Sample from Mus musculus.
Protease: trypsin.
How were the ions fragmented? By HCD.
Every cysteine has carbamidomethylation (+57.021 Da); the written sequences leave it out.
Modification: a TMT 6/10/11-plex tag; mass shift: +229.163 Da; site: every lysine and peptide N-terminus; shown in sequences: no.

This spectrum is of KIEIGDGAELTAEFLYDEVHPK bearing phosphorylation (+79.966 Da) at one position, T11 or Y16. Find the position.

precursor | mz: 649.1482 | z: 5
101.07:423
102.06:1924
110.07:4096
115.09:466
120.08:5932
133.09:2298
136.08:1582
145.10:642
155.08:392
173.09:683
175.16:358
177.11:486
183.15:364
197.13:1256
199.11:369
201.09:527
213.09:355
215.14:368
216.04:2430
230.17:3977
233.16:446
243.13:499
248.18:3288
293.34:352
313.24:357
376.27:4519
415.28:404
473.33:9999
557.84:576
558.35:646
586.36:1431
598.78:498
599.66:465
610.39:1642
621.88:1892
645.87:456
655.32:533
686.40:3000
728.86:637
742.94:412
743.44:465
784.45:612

The residue carrying it is Y16: KIEIGDGAELTAEFLY[Phospho]DEVHPK. The fragment evidence, y7^2+ at 598.78, y8^2+ at 655.32 and y9^2+ at 728.86, agrees with Y16 but not with T11.

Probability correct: 99%
Fragment annotation:
- E immonium, 102.06
- H immonium, 110.07
- F immonium, 120.08
- Y immonium, 136.08
- internal TA-28, 145.10
- internal TA-18, 155.08
- internal TA, 173.09
- internal LT-18, 197.13
- internal AE, 201.09
- internal LT, 215.14
- Y(ph) immonium, 216.04
- tag ion, 230.17
- internal IE, 243.13
- y1, 376.27
- b3^2+, 415.28
- y2, 473.33
- b6^2+, 557.84
- b6^2+ iso1, 558.35
- b7^2+, 586.36
- y7^2+, 598.78
- y3, 610.39
- b8^2+, 621.88
- y8^2+, 655.32
- b9^2+, 686.40
- y9^2+, 728.86
- b10^2+, 742.94
- b10^2+ iso1, 743.44
- b11-18^2+, 784.45